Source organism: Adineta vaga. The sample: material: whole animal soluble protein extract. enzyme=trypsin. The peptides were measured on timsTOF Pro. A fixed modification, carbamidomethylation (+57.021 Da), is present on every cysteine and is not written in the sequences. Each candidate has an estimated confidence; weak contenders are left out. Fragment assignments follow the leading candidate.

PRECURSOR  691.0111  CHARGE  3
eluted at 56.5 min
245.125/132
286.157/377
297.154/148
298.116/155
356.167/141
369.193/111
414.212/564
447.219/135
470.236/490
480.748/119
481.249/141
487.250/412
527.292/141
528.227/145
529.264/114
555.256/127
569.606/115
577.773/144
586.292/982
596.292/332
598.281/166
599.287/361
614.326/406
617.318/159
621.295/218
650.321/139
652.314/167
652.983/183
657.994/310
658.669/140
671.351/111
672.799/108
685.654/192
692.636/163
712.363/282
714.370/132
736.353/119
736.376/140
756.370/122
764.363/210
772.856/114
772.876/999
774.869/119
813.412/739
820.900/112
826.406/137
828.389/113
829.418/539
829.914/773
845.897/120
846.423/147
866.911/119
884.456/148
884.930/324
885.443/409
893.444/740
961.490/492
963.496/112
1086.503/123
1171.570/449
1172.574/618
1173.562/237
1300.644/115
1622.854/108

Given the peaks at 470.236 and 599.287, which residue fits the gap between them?
Between the peaks lies a gap of 129.051, matching glutamate (E), for which the residue mass is 129.043.

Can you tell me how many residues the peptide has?
18 amino acid residues.

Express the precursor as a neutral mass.
M = (m/z − 1.00728) × 3 = 2070.011 Da.

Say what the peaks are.
y4 470.236, y5 599.287, y6 712.363, y7 813.412, y8++ 480.748, y10 1171.570, y10++ 586.292, y11++ 650.321, y14++ 772.876, y15++ 829.418, y16++ 893.444, y17+++ 657.994, b2 286.157, b3 414.212, b4 527.292, b6 671.351, y10-NH3++ 577.773, y14-NH3++ 764.363, y15-NH3++ 820.900, y16-NH3++ 884.930, y8++ isotope 481.249, y15++ isotope 829.914, y10 isotope 1172.574

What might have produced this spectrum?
{"VWQLGSTQPNFTLEGHEK": "very strong, 99%"}